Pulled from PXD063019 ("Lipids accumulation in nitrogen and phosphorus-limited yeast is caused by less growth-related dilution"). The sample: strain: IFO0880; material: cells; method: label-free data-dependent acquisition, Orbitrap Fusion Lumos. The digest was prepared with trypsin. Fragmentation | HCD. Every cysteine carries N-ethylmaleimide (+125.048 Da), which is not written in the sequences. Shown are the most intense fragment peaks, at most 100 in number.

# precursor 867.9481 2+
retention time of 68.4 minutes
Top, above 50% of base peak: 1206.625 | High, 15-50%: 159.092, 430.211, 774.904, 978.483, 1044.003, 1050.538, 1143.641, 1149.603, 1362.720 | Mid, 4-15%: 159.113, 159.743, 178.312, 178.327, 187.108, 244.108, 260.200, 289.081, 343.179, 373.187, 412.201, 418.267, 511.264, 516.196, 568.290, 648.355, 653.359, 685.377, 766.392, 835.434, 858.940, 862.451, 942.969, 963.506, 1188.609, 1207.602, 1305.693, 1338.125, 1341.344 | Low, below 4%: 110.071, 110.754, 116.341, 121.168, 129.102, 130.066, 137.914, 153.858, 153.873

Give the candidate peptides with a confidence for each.
  SVWGVGVSTDVTEASLK [confident]

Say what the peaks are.
m/z 260.200: y2
m/z 418.267: y4
m/z 648.355: y6
m/z 862.451: y8
m/z 963.506: y9
m/z 1050.538: y10
m/z 1149.603: y11
m/z 1206.625: y12
m/z 1305.693: y13
m/z 653.359: y13++
m/z 1362.720: y14
m/z 774.904: y15++
m/z 187.108: b2
m/z 373.187: b3
m/z 430.211: b4
m/z 685.377: b7
m/z 1188.609: b12
m/z 129.102: y1-H2O
m/z 766.392: y15-NH3++
m/z 412.201: b4-H2O
m/z 511.264: b5-H2O
m/z 568.290: b6-H2O
m/z 159.113: a2
m/z 858.940: parent-H2O++
m/z 244.108: int WG
m/z 343.179: int VWG
m/z 159.092: imm(W)

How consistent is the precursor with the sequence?
We calculate m/z 867.9491, so the error is -1.1 ppm.

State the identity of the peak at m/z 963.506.
The m/z 963.506 peak is y9, meaning the last 9 residues (TDVTEASLK), charge 1+.

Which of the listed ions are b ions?
b2, b3, b4, b7 and b12.

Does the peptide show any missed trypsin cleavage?
None present.